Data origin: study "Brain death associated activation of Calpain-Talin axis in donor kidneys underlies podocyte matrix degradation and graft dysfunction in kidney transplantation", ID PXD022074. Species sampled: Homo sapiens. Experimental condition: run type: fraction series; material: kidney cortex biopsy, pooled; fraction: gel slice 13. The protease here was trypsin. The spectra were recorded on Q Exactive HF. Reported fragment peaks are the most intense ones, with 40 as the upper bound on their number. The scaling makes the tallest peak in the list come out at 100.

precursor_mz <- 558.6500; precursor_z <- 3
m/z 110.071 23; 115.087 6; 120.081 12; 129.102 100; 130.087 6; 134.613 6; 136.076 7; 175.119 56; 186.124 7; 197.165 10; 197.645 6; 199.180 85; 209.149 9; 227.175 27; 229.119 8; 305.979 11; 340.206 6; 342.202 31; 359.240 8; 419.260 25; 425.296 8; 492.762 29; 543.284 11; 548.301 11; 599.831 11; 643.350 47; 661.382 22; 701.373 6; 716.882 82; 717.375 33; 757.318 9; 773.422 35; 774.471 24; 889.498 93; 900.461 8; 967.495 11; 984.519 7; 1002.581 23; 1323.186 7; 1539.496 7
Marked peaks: [(120.081, "imm F"), (175.119, "y1"), (186.124, "b3-H2O 2+"), (492.762, "y8 2+"), (543.284, "y9 2+"), (599.831, "y10 2+"), (643.350, "y11 2+"), (716.882, "y12 2+"), (773.422, "y13 2+"), (967.495, "y8-NH3"), (984.519, "y8")]
Candidate peptides:
1. KLFSLTPAEVEQRR, 0.99
Mods: none
Theoretical neutral mass: 1672.9261 Da
Matched intensity: 33%
Cleavages seen: 7 of 13
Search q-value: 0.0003
Neutral mass: 1672.928 Da
Stretches of unproven order: P7-R13
Probably co-isolated: ILDLIESGKK/2 at m/z 558.34, with b2 227.175, b3 342.202, y4 419.260, y5 548.301, y7 774.471, y8 889.498, y9 1002.581